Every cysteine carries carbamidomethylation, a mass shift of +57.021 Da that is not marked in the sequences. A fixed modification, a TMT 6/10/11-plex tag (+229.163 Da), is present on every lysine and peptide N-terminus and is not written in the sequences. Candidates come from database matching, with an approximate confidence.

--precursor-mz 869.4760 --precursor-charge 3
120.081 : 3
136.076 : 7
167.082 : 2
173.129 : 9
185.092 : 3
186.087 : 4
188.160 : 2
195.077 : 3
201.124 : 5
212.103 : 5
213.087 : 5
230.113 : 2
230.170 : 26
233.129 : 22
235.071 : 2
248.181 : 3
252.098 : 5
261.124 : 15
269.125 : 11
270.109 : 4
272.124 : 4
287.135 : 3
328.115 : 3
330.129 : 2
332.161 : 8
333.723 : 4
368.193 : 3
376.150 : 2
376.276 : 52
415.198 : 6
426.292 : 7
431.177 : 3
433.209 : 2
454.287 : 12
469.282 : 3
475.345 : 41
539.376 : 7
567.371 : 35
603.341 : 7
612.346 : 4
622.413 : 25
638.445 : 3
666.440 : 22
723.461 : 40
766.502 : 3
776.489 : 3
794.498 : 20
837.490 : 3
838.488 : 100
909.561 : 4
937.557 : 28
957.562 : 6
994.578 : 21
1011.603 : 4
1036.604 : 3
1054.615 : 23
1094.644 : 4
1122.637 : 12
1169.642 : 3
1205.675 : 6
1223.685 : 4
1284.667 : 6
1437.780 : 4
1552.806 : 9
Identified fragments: 376.276 y1 +K, 475.345 y2 +V, 622.413 y3 +F, 794.498 y5 +AT, 957.562 y6 +Y, 1054.615 y7 +P, 1169.642 y8 +D, 1284.667 y9 +D, 454.287 b2 +E[-18.0106]I, 567.371 b3 +L, 666.440 b4 +V, 723.461 b5 +G, 838.488 b6 +D, 937.557 b7 +V, 994.578 b8 +G, 1122.637 b9 +Q, 1223.685 b10 +T, 1437.780 b12 +VD, 1552.806 b13 +D, 776.489 y5-H2O, 1036.604 y7-H2O, 1205.675 b10-H2O, 426.292 a2, 539.376 a3, 638.445 a4, 909.561 a7, 1094.644 a9, 173.129 int(TV-CO), 185.092 int(DP-CO), 186.087 int(GQ), 201.124 int(TV), 212.103 int(QT-H2O), 213.087 int(DP), 230.113 int(QT), 233.129 int(PY-CO), 261.124 int(PY), 269.125 int(GQT-H2O), 272.124 int(VGD), 287.135 int(GQT), 328.115 int(DDP), 330.129 int(VDD), 332.161 int(PYA), 376.150 int(DPY), 431.177 int(TVDD), 433.209 int(PYAT), 120.081 imm(F), 136.076 imm(Y), 230.170 cleaved tag
Possible sequences:
#1 E[-18.0106]ILVGDVGQTVDDPYATFVK [highly likely, 90%]
Mods: dehydration on E1
Monoisotopic mass: 2605.4045 Da
Mass error: +0.6 ppm
Explained intensity: 92%
Cleavages seen: 17 of 19
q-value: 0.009
From protein: Cofilin-1 (CFL1, P23528)
Protein positions: 54-73
Measured neutral mass: 2605.406 Da
Stretches of unproven order: E1-I2, A16-T17

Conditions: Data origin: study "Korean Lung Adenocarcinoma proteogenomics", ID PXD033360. The biological material was derived from Homo sapiens. Experimental condition: material: lung tissue; clinical group: never-smoker lung adenocarcinoma without EGFR or ALK alteration; extract: tryptic peptides, high-pH reversed-phase fraction, global proteome; fraction: 3. enzyme=trypsin. Acquisition: HCD on Q Exactive.